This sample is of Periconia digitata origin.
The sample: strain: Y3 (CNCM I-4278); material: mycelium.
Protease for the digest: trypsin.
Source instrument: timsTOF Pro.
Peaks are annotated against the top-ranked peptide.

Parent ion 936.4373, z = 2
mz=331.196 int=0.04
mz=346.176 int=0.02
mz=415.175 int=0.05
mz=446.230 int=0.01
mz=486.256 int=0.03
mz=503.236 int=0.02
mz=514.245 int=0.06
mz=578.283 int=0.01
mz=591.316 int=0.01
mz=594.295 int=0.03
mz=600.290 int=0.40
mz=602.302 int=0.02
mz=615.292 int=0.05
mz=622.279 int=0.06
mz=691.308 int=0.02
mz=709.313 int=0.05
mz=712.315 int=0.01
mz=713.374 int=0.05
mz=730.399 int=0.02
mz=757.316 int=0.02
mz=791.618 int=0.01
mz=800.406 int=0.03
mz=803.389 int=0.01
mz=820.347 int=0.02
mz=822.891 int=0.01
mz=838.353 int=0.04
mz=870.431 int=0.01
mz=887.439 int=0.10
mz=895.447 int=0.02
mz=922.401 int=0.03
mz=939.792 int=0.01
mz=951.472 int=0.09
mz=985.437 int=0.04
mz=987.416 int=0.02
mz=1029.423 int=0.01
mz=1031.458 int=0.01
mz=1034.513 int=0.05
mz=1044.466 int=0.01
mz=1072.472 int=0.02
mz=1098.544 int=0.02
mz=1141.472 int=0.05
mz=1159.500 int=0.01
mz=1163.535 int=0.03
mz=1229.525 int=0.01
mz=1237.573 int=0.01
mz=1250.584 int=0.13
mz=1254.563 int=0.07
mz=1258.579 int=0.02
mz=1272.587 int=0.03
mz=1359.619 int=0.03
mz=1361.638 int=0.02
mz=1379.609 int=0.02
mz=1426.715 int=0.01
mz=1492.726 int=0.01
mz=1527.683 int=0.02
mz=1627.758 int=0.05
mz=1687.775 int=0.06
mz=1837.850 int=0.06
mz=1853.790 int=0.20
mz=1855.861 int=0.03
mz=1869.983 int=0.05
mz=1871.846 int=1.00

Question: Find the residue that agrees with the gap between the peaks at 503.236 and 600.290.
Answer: Measured gap 97.054 versus residue mass 97.053: a match to proline (P).

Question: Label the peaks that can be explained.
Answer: 331.196 y3 +PSK | 446.230 y4 +D | 503.236 y5 +G | 600.290 y6 +P | 713.374 y7 +L | 800.406 y8 +S | 887.439 y9 +S | 1034.513 y10 +F | 1163.535 y11 +E | 1250.584 y12 +S | 1379.609 y13 +E | 1627.758 y15 +TF | 346.176 b3 +MLT | 622.279 b5 +FE | 709.313 b6 +S | 838.353 b7 +E | 985.437 b8 +F | 1072.472 b9 +S | 1159.500 b10 +S | 1272.587 b11 +L | 870.431 y9-NH3 | 1361.638 y13-H2O | 691.308 b6-H2O | 820.347 b7-H2O | 1141.472 b10-H2O | 1254.563 b11-H2O | 1044.466 a9 | 1871.846 prec

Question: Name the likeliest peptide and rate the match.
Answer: MLTFESEFSSLPGDPSK (firm, 99%)

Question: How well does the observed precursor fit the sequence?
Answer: Theoretical m/z = 936.4402, thus error = -3.1 ppm.

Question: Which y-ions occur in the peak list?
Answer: y3, y4, y5, y6, y7, y8, y9, y10, y11, y12, y13 and y15.

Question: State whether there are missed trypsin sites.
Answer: None were missed.